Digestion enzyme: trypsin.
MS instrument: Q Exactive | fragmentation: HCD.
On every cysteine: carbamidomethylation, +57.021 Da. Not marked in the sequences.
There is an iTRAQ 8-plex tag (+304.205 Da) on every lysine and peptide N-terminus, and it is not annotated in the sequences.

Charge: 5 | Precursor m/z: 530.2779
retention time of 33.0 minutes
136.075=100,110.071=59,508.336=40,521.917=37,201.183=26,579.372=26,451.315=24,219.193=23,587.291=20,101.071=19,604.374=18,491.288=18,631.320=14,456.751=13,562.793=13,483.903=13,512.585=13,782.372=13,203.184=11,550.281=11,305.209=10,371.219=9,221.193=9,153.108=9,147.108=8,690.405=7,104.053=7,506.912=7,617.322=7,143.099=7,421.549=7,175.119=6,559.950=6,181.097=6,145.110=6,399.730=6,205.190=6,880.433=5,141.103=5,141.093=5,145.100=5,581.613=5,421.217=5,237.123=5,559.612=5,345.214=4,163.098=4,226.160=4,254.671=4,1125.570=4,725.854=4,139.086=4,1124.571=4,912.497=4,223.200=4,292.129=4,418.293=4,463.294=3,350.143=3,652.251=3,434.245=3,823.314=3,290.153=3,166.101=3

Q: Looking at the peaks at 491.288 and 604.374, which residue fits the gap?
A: Observed difference: 113.086. Matching residue: leucine or isoleucine (L/I). Residue mass: 113.084.

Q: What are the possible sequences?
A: WLHGNPDHMGNITYQAGK
Probability: 99%

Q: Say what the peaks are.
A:
ion	m/z
Y immonium	136.075
H immonium	110.071
y(2)	508.336
b(11)³⁺	521.917
y(3)	579.372
y(1)	451.315
Q immonium	101.071
b(2)	604.374
b(1)	491.288
b(8)²⁺	631.320
b(5)²⁺	456.751
b(7)²⁺	562.793
b(10)³⁺	483.903
b(11)²⁺	782.372
tag ion	305.209
b(3)²⁺	371.219
y(4)-NH3	690.405
M immonium	104.053
b(8)³⁺ 13C	421.549
b(12)³⁺ 13C	559.950
b(4)²⁺	399.730
b(13)-H2O²⁺	880.433
b(8)³⁺	421.217
b(12)³⁺	559.612
y(1)²⁺	226.160
y(2)²⁺	254.671
b(7) 13C	1125.570
b(7)	1124.571
b(5)	912.497
int YQ	292.129
a(1)	463.294
int PDH	350.143
int PDHMGN	652.251

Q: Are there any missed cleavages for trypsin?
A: No.

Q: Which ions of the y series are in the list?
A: y1, y2 and y3.

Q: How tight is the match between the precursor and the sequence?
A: Calculation gives m/z 530.2790, hence an error of -2.1 ppm.

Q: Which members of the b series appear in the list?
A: b1, b2, b3, b4, b5, b7, b8, b10, b11 and b12.